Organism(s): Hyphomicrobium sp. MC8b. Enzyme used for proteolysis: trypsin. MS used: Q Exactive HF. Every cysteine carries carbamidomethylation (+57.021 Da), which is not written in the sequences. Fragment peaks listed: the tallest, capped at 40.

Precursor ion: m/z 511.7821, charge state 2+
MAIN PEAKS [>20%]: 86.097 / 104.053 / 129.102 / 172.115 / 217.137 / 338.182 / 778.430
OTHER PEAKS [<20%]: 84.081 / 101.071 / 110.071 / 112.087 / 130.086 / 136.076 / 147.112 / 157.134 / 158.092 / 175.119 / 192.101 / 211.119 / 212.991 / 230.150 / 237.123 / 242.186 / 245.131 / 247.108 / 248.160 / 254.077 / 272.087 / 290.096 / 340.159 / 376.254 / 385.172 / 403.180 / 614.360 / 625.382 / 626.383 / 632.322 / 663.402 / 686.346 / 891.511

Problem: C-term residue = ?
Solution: That is lysine (K).

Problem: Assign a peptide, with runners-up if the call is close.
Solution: MIDSSLKTK (99%)

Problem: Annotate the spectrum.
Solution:
  84.08 imm(K-NH3)
  86.10 imm(L/I)
  104.05 imm(M)
  129.10 y1-H2O
  130.09 y1-NH3
  147.11 y1
  217.14 a2
  230.15 y2-H2O
  242.19 internal-LK
  245.13 b2
  248.16 y2
  272.09 internal-DSS-H2O
  290.10 internal-DSS
  376.25 y3
  403.18 internal-IDSS
  663.40 y6
  778.43 y7
  891.51 y8